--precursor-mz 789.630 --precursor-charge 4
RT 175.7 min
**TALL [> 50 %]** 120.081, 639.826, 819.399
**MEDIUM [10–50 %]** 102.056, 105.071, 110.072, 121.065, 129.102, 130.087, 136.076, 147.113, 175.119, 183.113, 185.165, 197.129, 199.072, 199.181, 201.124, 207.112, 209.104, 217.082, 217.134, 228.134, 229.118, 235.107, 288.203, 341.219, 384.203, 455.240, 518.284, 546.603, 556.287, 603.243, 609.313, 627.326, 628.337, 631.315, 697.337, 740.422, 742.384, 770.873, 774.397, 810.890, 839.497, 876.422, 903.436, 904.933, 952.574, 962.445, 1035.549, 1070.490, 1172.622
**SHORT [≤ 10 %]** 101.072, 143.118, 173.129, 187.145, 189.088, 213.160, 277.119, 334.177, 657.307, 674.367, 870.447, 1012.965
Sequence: VFHATAFELDTDGNPFDQDIYGREELR (prob. 0.90)
Formula: C140H203N37O47
Calculated mass: 3154.4632 Da
Intensity explained: 68%
Source protein: Serpin H1 (SERPINH1, P50454)
Location: 351-377
Organism: Homo sapiens
Order taken from the database: V1-H3, Q18-D19, I20-E25
Ions assigned: 101.07 is Q immonium | 102.06 is E immonium | 110.07 is H immonium | 120.08 is F immonium | 136.08 is Y immonium | 175.12 is y1 | 189.09 is internal DT-CO | 199.07 is internal DT-H2O | 201.12 is internal LD-CO | 209.10 is internal HA | 217.08 is internal DT | 229.12 is internal LD | 277.12 is internal FE | 288.20 is y2 | 334.18 is internal IYG | 384.20 is b3 | 455.24 is b4 | 518.28 is y8++ | 546.60 is y13+++ | 556.29 is b5 | 603.24 is internal PFDQD | 609.31 is b6-H2O | 627.33 is b6 | 631.32 is y10-NH3++ | 639.83 is y10++ | 697.34 is y11++ | 742.38 is y6-NH3 | 770.87 is y12++ | 774.40 is b7 | 810.89 is y13-NH3++ | 819.40 is y13++ | 876.42 is y14++ | 903.44 is b8 | 904.93 is y15++ | 962.45 is y16++ | 1012.97 is y17++ | 1070.49 is y18++

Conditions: Sample: Homo sapiens. Sample conditions: material: primary fibroblasts; treatment: untreated control; extract: cytoplasmic fraction; method: LC-MS/MS data-dependent, Q Exactive, label-free. Tandem mass spectra were obtained by HCD.